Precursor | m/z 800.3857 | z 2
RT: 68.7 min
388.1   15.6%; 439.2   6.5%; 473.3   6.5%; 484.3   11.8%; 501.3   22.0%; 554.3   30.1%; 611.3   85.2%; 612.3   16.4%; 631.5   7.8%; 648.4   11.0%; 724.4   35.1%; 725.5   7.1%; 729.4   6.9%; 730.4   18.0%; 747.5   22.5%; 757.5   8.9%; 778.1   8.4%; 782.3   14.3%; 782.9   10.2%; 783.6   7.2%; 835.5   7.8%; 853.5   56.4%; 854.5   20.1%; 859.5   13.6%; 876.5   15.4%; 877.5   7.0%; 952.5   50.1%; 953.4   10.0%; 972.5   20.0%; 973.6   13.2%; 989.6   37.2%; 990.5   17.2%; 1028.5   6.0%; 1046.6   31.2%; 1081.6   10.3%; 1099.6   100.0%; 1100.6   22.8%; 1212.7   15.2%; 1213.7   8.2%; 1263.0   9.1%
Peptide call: NSDAIFVELGDTYR
Estimated probability: 99%
Close rivals: none close
PTMs: none
Elemental formula: C70H106N18O25
Calculated mass: 1598.7577 Da
Mass error: -0.5 ppm
Backbone bonds with an ion: 8 of 13
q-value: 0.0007
Measured neutral mass: 1598.757 Da
Stretches of unproven order: N1-A4, T12-R14
Labelled peaks:
388.1   15.6% <b4>; 439.2   6.5% <y3>; 473.3   6.5% <a5>; 484.3   11.8% <b5-NH3>; 501.3   22.0% <b5>; 554.3   30.1% <y4>; 611.3   85.2% <y5>; 612.3   16.4% <y5 isotope>; 631.5   7.8% <b6-NH3>; 648.4   11.0% <b6>; 724.4   35.1% <y6>; 725.5   7.1% <y6 isotope>; 729.4   6.9% <b7-H2O>; 730.4   18.0% <b7-NH3>; 747.5   22.5% <b7>; 757.5   8.9% <?>; 778.1   8.4% <?>; 782.3   14.3% <?>; 782.9   10.2% <?>; 783.6   7.2% <?>; 835.5   7.8% <y7-H2O>; 853.5   56.4% <y7>; 854.5   20.1% <y7 isotope>; 859.5   13.6% <b8-NH3>; 876.5   15.4% <b8>; 877.5   7.0% <b8 isotope>; 952.5   50.1% <y8>; 953.4   10.0% <y8 isotope>; 972.5   20.0% <b9-NH3>; 973.6   13.2% <b9-NH3 isotope>; 989.6   37.2% <b9>; 990.5   17.2% <b9 isotope>; 1028.5   6.0% <b10-H2O>; 1046.6   31.2% <b10>; 1081.6   10.3% <y9-H2O>; 1099.6   100.0% <y9>; 1100.6   22.8% <y9 isotope>; 1212.7   15.2% <y10>; 1213.7   8.2% <y10 isotope>; 1263.0   9.1% <?>

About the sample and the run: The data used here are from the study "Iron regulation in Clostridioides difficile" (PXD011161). Origin (species): Clostridioides difficile 050-P50-2011. Sample details: material: cells (cytoplasmic proteome); genotype: wild type; treatment: high iron; dose: 15 µM iron; time: exponential growth phase; medium: Clostridium difficile minimal medium (CDMM). The protein sample was treated with trypsin for digestion. How were the spectra acquired? On LTQ Orbitrap Elite, using CID. Fragment m/z values are accurate only to about 0.5.